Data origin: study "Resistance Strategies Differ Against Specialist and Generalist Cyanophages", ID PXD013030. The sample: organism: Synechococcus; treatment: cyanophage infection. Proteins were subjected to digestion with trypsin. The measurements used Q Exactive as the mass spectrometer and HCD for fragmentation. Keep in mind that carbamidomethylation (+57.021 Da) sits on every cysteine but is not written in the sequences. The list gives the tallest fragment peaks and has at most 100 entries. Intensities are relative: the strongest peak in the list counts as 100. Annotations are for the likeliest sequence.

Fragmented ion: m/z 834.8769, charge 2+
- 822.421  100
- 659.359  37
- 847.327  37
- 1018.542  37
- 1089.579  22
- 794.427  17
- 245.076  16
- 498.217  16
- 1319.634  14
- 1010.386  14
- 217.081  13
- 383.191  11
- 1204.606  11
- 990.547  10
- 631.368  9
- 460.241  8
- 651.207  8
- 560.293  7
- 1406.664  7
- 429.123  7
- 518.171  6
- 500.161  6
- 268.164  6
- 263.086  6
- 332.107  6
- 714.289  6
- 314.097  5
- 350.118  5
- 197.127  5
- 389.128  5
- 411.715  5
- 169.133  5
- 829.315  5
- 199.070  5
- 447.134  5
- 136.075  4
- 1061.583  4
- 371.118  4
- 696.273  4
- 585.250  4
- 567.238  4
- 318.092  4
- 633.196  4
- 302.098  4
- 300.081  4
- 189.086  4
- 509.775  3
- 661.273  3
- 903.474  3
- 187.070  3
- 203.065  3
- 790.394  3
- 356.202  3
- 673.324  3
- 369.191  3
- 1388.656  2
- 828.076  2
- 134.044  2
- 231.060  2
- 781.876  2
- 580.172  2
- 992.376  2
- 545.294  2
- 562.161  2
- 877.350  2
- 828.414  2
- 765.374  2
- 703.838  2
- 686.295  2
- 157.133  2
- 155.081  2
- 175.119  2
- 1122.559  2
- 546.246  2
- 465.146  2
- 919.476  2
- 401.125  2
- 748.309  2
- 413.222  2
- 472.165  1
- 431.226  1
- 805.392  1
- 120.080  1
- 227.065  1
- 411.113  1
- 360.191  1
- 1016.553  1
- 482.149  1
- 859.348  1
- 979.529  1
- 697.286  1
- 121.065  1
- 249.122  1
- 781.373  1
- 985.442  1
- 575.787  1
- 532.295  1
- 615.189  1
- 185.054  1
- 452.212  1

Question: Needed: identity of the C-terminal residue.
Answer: The residue is aspartate (D).

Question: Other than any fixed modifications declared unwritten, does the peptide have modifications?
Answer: The answer is no.

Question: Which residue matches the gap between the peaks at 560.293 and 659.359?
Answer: gap=99.066; residue=valine (V); residue mass=99.068

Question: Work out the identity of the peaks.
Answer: y_1 (134.044); y_2 (263.086); y_3 (350.118); y_4 (465.146); y_5 (580.172); y_6 (651.207); y_8 (847.327); y_9 (1010.386); b_3 (356.202); b_4 (413.222); b_5 (560.293); b_6 (659.359); b_7 (822.421); b_7²⁺ (411.715); b_8 (919.476); b_8²⁺ (460.241); b_9 (1018.542); b_9²⁺ (509.775); b_10 (1089.579); b_10²⁺ (545.294); b_11 (1204.606); b_12 (1319.634); b_13 (1406.664); b_13²⁺ (703.838); y_2-H2O (245.076); y_3-H2O (332.107); y_4-H2O (447.134); y_5-H2O (562.161); y_6-H2O (633.196); y_8-H2O (829.315); y_9-H2O (992.376); b_7-NH3 (805.392); b_13-H2O (1388.656); a_5 (532.295); a_6 (631.368); a_7 (794.427); a_9 (990.547); a_10 (1061.583); internal-PV-CO (169.133); internal-DS-H2O (185.054); internal-AD (187.070); internal-SE-CO (189.086); internal-PV (197.127); internal-SE-H2O (199.070); internal-DS (203.065); internal-SE (217.081); internal-DD (231.060); internal-PVA (268.164); internal-DDS-H2O (300.081); internal-ADD (302.098); internal-DDS (318.092); internal-VYP (360.191); internal-PVAD (383.191); internal-ADDS (389.128); internal-YPVA (431.226); internal-PVADD (498.217); internal-PVADDS (585.250); imm F (120.080); imm Y (136.075)

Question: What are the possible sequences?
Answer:
- RAQGFVYPVADDSED (0.99)

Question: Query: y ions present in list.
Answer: y1, y2, y3, y4, y5, y6, y8 and y9.

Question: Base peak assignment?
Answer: m/z: 822.421 | Ion: b_7 | Description: the first 7 residues (RAQGFVY), charge 1+

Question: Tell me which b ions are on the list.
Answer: b3, b4, b5, b6, b7, b8, b9, b10, b11, b12 and b13.